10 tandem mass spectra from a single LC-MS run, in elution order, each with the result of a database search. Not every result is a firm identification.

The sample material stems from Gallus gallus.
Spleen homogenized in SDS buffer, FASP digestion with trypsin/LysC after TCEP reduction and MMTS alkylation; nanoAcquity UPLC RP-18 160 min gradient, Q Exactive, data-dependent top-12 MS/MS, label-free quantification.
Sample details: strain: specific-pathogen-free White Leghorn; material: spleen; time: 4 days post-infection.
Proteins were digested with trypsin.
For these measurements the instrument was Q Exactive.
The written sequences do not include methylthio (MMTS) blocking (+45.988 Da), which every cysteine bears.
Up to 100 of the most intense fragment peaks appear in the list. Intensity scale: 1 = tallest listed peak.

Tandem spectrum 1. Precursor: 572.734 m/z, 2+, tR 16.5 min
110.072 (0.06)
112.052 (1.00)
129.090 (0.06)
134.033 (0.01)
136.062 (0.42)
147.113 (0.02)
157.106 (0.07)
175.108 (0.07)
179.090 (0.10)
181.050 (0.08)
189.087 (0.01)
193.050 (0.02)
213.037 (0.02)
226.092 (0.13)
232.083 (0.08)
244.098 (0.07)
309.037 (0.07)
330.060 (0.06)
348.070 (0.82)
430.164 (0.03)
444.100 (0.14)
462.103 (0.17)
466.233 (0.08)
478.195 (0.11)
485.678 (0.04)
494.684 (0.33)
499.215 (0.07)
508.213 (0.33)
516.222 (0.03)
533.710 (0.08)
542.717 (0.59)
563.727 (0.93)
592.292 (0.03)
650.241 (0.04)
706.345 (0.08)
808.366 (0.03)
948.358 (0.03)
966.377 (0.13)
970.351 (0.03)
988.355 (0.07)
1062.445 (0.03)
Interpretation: none found

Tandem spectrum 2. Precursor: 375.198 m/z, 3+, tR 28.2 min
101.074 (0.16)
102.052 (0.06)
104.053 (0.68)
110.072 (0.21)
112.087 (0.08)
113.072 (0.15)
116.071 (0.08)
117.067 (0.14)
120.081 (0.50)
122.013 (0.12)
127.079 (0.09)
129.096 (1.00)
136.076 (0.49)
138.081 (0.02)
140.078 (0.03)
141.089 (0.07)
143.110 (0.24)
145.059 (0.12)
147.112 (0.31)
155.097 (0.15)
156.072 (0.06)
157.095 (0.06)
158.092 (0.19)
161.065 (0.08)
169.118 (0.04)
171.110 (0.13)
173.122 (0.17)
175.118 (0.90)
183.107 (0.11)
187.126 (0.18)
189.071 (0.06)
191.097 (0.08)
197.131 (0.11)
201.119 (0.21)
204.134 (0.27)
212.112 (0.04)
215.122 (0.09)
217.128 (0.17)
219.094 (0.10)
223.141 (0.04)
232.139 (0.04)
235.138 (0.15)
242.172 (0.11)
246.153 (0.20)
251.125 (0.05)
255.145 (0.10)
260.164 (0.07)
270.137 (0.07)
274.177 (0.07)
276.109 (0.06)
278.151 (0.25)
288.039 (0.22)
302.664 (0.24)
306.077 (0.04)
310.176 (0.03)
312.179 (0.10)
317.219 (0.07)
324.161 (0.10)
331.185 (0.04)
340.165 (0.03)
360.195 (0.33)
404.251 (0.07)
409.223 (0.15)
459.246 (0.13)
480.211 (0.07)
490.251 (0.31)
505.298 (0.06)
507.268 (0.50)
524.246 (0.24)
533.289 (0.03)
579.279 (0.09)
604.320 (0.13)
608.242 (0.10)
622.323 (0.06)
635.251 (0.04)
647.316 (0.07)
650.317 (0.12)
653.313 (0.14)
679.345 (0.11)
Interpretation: unassigned

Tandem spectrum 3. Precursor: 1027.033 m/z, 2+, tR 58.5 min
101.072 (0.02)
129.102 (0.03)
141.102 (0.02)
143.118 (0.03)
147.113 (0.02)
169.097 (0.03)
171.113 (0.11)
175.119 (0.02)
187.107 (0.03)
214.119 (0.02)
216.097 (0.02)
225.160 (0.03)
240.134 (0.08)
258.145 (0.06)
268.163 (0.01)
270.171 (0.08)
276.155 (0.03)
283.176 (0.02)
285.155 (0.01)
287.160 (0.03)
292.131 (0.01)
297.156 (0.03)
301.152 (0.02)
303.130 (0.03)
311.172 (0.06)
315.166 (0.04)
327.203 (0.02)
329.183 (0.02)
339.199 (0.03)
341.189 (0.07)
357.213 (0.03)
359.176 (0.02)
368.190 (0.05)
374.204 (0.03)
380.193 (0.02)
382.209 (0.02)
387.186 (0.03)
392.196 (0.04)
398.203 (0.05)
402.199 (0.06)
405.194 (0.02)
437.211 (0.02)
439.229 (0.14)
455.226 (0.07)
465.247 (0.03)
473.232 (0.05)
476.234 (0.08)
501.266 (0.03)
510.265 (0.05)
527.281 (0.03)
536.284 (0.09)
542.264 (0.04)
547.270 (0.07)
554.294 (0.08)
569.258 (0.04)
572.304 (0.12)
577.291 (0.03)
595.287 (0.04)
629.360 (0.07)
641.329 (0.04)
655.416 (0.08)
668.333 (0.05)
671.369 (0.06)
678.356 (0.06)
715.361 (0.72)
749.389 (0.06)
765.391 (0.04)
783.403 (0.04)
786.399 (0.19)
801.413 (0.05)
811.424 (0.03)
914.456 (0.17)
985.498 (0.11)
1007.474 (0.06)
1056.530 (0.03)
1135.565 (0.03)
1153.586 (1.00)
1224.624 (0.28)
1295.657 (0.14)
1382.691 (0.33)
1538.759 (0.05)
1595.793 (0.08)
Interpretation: none found

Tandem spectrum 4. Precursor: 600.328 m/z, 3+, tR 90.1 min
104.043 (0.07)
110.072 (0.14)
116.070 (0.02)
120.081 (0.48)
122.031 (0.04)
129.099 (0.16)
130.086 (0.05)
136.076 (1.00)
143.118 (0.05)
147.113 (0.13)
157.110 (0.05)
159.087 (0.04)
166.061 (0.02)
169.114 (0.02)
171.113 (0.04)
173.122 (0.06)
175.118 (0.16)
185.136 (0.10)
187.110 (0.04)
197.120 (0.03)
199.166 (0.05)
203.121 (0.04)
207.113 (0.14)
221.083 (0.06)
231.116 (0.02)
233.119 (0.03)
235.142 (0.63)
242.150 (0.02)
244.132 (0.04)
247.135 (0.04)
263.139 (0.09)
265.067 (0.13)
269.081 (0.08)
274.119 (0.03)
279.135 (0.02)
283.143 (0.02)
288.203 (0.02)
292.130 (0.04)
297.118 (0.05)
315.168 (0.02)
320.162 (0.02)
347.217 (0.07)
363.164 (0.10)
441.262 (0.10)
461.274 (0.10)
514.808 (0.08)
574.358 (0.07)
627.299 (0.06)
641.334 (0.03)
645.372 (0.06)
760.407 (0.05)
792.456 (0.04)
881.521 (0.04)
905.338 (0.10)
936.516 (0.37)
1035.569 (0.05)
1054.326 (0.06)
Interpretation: no peptide assigned

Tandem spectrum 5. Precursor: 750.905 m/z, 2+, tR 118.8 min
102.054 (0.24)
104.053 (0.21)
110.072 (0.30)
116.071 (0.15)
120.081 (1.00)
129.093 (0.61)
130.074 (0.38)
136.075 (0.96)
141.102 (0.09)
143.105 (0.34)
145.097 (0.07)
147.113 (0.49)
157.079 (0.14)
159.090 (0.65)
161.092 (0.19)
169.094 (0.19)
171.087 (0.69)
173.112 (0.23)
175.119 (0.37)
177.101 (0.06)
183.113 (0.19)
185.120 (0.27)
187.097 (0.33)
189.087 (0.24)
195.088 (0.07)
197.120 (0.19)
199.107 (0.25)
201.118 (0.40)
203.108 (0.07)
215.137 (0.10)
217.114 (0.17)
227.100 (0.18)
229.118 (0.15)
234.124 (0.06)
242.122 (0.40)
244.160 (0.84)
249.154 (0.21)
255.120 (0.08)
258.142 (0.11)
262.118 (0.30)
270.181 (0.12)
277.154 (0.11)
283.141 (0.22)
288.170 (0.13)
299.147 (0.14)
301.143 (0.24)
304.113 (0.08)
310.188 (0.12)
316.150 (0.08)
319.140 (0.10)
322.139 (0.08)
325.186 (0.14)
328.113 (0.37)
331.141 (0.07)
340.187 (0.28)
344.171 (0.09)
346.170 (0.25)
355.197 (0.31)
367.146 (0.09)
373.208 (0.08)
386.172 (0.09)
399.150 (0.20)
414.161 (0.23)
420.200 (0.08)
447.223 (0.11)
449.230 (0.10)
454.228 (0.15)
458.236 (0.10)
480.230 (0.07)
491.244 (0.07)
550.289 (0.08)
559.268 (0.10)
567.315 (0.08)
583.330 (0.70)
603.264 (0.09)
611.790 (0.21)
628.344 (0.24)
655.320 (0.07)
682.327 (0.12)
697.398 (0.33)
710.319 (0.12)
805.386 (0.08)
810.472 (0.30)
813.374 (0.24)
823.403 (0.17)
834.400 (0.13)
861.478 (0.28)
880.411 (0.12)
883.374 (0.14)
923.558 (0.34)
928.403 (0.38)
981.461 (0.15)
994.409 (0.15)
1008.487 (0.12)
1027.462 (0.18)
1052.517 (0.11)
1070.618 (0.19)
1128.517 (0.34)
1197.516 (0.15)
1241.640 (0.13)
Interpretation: STAGNFLLNPLEPK [very likely, 85%]
PTMs: none; Bond coverage: 6 of 13
Peak identities: 147.113 y(1); 373.208 y(3); 810.472 y(7); 923.558 y(8); 1070.618 y(9); 189.087 b(2); 355.197 y(3)-H2O; 414.161 b(5)-NH3; 161.092 a(2); 102.054 Imm-E; 120.081 Imm-F

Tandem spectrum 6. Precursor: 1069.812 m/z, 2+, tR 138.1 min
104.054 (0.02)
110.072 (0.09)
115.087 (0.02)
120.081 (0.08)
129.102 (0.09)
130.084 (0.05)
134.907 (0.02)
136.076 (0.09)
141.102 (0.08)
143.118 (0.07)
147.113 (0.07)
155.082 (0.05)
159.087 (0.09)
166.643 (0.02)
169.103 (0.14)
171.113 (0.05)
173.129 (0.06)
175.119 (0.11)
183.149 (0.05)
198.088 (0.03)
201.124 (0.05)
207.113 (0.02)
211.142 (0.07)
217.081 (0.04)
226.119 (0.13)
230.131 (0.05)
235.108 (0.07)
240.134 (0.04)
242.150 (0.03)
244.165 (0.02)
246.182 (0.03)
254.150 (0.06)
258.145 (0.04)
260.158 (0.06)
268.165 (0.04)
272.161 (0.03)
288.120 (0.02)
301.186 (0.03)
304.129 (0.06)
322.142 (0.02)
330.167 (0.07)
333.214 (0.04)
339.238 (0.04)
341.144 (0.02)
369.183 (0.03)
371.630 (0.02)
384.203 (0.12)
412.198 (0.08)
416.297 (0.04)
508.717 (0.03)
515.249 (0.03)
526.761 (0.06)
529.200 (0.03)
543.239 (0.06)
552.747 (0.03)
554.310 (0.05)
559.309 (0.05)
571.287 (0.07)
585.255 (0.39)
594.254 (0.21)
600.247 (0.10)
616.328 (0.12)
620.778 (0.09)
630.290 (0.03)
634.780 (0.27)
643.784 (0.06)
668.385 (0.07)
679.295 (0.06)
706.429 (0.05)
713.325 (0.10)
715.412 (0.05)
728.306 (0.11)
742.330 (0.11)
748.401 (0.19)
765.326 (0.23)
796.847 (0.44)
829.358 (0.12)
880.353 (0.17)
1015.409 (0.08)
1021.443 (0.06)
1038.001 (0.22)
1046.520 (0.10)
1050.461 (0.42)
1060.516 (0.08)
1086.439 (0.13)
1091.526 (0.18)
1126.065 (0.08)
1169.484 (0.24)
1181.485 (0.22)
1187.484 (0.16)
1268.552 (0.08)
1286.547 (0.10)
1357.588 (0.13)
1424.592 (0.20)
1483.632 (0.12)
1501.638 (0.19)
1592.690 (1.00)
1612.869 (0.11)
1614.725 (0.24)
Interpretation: none found

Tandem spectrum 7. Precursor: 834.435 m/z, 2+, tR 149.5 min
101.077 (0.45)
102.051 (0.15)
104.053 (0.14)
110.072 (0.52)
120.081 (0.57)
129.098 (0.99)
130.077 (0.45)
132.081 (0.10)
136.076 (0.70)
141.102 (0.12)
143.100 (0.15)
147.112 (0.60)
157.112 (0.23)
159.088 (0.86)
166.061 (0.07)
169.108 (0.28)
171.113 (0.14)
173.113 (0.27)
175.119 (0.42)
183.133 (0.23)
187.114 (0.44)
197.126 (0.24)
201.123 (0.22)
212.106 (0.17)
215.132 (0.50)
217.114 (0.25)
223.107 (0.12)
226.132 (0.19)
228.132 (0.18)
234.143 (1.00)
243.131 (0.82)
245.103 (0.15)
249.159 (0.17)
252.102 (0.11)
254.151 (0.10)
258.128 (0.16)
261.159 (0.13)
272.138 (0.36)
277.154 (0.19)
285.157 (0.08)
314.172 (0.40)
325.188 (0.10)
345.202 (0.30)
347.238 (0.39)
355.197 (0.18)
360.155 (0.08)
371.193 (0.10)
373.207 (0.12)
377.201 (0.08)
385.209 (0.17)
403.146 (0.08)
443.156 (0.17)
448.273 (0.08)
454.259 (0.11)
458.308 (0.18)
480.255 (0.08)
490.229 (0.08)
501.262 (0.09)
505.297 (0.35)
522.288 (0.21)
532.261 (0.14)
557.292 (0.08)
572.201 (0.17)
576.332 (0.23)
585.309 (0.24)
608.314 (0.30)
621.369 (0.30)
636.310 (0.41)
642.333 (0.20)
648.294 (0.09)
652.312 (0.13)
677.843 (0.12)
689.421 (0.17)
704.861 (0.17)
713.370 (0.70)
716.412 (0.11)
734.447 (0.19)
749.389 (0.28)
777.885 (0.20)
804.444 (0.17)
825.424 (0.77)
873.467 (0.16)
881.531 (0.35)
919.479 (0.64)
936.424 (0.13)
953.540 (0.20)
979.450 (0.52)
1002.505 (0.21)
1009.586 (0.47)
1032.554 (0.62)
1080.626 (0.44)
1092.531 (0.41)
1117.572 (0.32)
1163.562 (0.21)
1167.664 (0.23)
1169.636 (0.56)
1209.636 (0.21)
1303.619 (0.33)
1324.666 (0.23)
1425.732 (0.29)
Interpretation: unassigned

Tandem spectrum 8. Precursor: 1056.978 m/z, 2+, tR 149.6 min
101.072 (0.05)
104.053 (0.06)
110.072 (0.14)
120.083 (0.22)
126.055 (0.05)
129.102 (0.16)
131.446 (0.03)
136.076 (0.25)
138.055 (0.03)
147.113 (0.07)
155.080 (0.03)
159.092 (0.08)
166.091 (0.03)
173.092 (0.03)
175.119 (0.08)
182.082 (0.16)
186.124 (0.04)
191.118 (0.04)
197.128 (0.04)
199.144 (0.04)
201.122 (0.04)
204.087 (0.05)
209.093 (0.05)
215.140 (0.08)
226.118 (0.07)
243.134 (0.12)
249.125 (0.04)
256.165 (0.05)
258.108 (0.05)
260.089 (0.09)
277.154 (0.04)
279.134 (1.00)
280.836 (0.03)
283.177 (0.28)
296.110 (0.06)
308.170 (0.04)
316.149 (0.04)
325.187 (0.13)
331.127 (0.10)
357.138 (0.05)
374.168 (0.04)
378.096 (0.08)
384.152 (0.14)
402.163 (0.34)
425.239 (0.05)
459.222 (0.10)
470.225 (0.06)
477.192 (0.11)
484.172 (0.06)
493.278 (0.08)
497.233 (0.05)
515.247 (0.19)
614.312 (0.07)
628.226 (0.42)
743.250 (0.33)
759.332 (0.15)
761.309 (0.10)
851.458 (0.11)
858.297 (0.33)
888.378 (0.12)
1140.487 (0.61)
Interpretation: unassigned

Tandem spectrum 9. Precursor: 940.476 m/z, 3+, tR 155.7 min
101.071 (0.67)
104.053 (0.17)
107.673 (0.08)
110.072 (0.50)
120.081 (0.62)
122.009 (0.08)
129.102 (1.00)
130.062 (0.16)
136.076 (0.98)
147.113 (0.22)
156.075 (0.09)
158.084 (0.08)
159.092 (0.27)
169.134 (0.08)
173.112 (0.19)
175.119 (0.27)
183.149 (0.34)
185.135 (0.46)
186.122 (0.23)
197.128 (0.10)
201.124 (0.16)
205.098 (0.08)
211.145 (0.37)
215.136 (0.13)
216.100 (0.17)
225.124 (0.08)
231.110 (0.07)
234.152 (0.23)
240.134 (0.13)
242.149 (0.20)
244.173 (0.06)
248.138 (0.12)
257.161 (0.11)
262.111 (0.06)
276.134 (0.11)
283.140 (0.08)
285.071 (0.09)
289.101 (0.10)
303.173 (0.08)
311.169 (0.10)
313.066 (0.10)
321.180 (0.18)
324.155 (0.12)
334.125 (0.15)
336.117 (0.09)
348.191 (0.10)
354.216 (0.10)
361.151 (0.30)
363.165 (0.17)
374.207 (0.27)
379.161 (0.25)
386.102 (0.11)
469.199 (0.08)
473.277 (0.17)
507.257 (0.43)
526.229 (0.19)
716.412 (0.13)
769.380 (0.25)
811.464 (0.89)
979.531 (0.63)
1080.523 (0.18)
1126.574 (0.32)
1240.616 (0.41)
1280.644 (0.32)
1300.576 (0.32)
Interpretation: no confident match
Seems to contain ions of: YSQFINFPIYVWSSK [z=2] - 147.113 y(1); 321.180 y(3); 379.161 b(3); 507.257 y(4); 526.229 b(4); 979.531 y(8)

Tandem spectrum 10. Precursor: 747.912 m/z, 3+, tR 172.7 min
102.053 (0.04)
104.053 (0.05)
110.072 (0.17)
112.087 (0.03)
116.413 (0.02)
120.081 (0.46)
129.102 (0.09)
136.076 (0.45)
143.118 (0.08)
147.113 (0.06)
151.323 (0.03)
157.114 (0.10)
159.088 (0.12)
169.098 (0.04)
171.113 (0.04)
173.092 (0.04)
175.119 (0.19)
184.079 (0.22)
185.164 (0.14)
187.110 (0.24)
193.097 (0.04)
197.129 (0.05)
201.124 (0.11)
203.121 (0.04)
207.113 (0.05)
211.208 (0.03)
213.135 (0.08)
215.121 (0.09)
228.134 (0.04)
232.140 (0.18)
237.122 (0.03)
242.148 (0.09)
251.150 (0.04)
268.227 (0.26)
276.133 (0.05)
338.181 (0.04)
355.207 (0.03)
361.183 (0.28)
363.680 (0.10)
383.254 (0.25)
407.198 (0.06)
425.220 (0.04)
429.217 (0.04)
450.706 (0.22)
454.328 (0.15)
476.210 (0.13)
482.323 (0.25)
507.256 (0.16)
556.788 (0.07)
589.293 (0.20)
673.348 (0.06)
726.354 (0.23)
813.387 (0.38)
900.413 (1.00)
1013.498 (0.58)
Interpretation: no peptide assigned